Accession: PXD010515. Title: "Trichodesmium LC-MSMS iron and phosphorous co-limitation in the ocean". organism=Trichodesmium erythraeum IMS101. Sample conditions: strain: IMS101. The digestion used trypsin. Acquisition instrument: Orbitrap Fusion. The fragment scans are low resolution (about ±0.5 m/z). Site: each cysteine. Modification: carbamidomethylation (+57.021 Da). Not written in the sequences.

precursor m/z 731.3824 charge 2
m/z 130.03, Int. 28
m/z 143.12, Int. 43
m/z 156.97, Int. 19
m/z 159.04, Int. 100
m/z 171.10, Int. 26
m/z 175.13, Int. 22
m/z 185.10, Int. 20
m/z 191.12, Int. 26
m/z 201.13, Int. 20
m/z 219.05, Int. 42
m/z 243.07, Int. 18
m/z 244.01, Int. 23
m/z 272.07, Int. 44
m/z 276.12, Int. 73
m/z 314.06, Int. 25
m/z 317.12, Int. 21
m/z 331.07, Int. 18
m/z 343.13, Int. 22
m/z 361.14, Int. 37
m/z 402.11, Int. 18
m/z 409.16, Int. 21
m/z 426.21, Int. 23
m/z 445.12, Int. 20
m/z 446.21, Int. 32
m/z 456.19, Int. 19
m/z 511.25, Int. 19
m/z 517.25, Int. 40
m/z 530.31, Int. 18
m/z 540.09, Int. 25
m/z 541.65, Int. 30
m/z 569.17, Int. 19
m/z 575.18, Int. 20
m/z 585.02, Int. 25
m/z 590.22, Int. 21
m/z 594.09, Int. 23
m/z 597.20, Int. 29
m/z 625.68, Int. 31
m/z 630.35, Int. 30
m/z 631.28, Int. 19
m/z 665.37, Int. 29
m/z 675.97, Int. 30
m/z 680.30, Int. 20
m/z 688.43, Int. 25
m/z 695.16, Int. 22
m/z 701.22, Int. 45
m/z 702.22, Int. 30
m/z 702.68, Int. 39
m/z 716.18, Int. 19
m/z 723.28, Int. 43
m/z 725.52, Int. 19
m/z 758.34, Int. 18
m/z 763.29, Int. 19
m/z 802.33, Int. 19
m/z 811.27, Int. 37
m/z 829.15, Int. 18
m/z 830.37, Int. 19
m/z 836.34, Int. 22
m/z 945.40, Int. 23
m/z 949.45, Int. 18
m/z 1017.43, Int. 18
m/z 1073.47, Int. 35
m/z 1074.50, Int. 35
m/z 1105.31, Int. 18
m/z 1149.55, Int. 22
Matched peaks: 317.12 y3 +AVK; 446.21 y4 +E; 517.25 y5 +A; 630.35 y6 +I; 701.22 y7 +A; 830.37 y8 +E; 1073.47 y10 +EN; 219.05 b2 +FA; 276.12 b3 +G; 945.40 b9; 130.03 y1-NH3; 201.13 b2-H2O; 191.12 a2; 361.14 a4; 723.28 precursor-NH3^2
Assignment: FAGIENEAIAEAVK
Match probability: 99%
Modifications: none
Molecular formula: C65H104N16O22
Calculated mass: 1460.7511 Da
Bond coverage: 9 of 13
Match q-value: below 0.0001
Source protein: UDP-N-acetylmuramoylalanine--D-glutamate ligase (murD, Q10WA5)
Species: Trichodesmium erythraeum
Stretches of unproven order: F1-A2, E5-N6, A12-K14